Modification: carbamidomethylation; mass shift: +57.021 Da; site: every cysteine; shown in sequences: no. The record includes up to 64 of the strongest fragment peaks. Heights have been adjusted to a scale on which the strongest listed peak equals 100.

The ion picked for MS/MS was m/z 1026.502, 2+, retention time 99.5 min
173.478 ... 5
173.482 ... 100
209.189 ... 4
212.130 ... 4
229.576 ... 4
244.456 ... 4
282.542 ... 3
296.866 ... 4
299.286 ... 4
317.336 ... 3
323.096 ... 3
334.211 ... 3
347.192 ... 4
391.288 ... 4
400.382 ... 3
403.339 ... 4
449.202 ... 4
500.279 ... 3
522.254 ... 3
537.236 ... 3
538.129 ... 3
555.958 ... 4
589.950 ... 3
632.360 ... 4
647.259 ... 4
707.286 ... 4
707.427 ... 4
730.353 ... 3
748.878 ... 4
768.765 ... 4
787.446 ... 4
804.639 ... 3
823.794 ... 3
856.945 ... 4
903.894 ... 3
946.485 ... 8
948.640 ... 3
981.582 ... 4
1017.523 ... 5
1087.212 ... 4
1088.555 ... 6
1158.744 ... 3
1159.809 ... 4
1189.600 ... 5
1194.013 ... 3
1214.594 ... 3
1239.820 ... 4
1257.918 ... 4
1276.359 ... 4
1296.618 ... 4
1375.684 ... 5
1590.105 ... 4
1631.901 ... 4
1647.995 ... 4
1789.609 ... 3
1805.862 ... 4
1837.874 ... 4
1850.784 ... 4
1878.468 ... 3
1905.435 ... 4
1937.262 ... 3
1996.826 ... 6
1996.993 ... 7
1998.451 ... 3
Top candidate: VFTEAEWTAAGADATALAEK (fairly confident)
Formula: C91H138N22O32
Monoisotopic mass: 2050.9848 Da
Share of listed intensity explained: 11%
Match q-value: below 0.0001
Protein match: phenylalanine--tRNA ligase (CHLRE_02g079600v5, A0A2K3E0H7)
Protein's organism: Chlamydomonas reinhardtii
Observed mass: 2050.989 Da
Order not shown by the fragments: V1-F2, T3-E6, G11-A14, T15-L17, A18-K20
Identified fragments: 347.19 [y3], 632.36 [y6], 946.49 [y10], 1017.52 [y11], 1088.56 [y12], 1189.60 [y13], 1375.68 [y14], 1805.86 [y18]

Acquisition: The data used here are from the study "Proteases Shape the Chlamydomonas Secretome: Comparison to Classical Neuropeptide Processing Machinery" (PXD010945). Organism of origin: Chlamydomonas reinhardtii. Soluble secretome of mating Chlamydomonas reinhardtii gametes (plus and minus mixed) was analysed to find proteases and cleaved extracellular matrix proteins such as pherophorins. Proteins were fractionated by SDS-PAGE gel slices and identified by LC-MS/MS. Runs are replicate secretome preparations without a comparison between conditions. Sample conditions: material: soluble secretome of mating gametes; extract: SDS-PAGE gel slice, tryptic digest. Enzyme used for proteolysis: trypsin. These are HCD spectra acquired on Orbitrap Fusion.